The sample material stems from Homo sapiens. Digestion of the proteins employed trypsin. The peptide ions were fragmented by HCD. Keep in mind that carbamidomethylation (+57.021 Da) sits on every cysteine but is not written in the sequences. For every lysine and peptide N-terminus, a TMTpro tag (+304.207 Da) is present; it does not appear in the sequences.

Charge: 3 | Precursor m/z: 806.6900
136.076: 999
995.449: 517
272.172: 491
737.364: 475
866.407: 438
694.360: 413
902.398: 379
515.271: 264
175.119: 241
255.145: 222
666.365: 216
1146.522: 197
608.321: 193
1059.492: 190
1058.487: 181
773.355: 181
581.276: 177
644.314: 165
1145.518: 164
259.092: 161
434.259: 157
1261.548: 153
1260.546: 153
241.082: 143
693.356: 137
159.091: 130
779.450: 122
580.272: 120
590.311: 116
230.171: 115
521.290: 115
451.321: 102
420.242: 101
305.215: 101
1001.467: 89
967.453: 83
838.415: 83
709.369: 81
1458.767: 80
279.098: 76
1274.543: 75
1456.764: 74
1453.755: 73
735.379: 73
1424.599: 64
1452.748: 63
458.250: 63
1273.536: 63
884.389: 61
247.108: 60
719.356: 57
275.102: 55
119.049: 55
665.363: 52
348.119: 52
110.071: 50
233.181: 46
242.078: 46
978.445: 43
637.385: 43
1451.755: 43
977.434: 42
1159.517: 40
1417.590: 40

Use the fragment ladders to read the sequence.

The neutral mass of the precursor (m/z 806.6900, 3+) is 2417.048 Da.

y series, C-terminal residue first, counted from water plus a proton (19.018):
y1 175.119: +156.101 = R
y2 272.172: +97.053 = P
y3 458.250: +186.078 = W
y4 515.271: +57.021 = G
y5 644.314: +129.043 = E
y6 773.355: +129.041 = E
y7 902.398: +129.043 = E
y8 1001.467: +99.069 = V
y9 1058.487: +57.020 = G
y10 1145.518: +87.031 = S
y11 1260.546: +115.028 = D
What is left from the last y ion to MH+: 1157.51 = residues not identified by this step

b series, read from the N-terminus, beginning at a proton (1.007):
b1 434.259: +433.252 = E with the terminal +304.21
b2 521.290: +87.031 = S
b3 608.321: +87.031 = S
b4 737.364: +129.043 = E
b5 866.407: +129.043 = E
b6 995.449: +129.042 = E
b8 1273.536: +278.087 = a gap that could be D + Y, or M + M(+15.99)
b10 1417.590: +144.054 = a gap that could be G + S

Joining the ladders at b 995.449 and y 1260.546: 163.07 = Y

The spectrum is assigned to ESSEEEYDSGVEEEGWPR, calculated mass 2417.047 Da.

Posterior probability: 99%
Fragment annotation: immonium Y = 136.076; immonium W = 159.091; y1+ = 175.119; internal EE-H2O = 241.082; y2-NH3+ = 255.145; internal EE = 259.092; y2+ = 272.172; internal YD = 279.098; cleaved tag = 305.215; b1+ = 434.259; y3+ = 458.250; y4+ = 515.271; b2+ = 521.290; b3-H2O+ = 590.311; b3+ = 608.321; y5+ = 644.314; a4+ = 709.369; b4-H2O+ = 719.356; b4+ = 737.364; y6+ = 773.355; a5+ = 838.415; b5+ = 866.407; y7-H2O+ = 884.389; y7+ = 902.398; a6+ = 967.453; b6-H2O+ = 977.434; b6-H2O+ isotope = 978.445; b6+ = 995.449; y8+ = 1001.467; y9+ = 1058.487; y9+ isotope = 1059.492; y10+ = 1145.518; y10+ isotope = 1146.522; y11+ = 1260.546; y11+ isotope = 1261.548; b8+ = 1273.536; b8+ isotope = 1274.543; b10+ = 1417.590